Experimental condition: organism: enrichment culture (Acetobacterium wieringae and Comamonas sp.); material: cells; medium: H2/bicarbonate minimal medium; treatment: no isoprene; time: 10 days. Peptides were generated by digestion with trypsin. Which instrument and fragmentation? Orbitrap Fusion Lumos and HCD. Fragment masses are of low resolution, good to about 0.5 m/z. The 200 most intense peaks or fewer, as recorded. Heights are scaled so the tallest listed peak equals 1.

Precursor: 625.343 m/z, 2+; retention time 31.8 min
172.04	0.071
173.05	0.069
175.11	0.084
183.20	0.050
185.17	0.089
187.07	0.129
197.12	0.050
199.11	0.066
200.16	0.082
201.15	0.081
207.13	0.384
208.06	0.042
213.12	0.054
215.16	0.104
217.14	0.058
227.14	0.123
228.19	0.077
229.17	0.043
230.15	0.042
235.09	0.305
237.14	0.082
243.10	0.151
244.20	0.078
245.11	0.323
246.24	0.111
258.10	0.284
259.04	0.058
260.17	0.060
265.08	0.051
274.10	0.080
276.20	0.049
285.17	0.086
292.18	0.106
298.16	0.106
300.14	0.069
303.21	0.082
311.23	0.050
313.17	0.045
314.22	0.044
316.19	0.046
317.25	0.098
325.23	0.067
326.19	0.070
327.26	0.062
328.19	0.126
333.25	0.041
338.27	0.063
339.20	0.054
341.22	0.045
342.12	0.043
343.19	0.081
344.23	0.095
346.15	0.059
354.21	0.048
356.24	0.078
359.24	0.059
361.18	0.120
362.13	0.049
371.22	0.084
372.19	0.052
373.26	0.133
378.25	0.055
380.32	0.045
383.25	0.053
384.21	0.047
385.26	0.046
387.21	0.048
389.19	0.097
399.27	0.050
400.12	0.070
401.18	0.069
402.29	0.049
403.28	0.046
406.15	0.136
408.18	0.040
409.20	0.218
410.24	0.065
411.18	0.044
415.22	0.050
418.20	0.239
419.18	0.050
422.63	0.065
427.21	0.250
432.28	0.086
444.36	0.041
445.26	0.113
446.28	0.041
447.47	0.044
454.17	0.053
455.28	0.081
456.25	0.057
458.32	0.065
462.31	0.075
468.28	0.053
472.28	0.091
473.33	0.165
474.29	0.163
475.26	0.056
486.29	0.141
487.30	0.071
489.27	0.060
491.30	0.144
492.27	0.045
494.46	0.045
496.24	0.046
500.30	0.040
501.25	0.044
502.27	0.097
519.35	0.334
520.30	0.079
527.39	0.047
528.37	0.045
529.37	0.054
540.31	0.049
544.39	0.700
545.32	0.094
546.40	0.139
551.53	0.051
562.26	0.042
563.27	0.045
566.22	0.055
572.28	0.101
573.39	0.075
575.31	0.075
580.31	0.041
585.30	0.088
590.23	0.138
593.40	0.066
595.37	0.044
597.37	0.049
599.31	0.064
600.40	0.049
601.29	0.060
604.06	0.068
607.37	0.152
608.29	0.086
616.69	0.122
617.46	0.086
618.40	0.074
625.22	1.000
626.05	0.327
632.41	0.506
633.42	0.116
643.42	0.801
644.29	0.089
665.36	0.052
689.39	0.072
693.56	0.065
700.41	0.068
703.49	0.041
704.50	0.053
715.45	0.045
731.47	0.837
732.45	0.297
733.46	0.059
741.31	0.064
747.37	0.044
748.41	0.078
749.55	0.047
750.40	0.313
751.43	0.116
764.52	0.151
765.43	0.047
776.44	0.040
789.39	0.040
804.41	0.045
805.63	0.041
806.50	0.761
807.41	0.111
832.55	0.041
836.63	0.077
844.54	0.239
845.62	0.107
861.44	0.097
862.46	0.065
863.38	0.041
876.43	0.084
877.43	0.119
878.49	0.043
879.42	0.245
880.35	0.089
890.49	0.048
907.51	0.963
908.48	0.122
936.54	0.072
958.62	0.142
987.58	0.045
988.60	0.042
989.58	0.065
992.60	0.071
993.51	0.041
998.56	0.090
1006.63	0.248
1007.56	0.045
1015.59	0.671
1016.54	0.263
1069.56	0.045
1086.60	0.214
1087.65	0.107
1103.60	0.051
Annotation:
246.24,y2
317.25,y3
432.28,y4
519.35,y5
632.41,y6
731.47,y7
844.54,y8
958.62,y9
1015.59,y10
1086.60,y11
235.09,b2
292.18,b3
406.15,b4
1103.60,b11
415.22,y4-NH3
998.56,y10-NH3
217.14,b2-H2O
274.10,b3-H2O
389.19,b4-NH3
601.29,b6-NH3
207.13,a2
378.25,a4
491.30,a5
502.27,b5-NH3 or y5-NH3
520.30,y5 iso1
633.42,y6 iso1
732.45,y7 iso1
845.62,y8 iso1
1016.54,y10 iso1
1087.65,y11 iso1
Potential peptides:
1) YAGNIVISDAVK [0.99]
Elemental formula: C56H92N14O18
Calculated monoisotopic mass: 1248.6714 Da
Explained intensity: 25%
Bond coverage: 11 of 11
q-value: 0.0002
Order taken from the database: none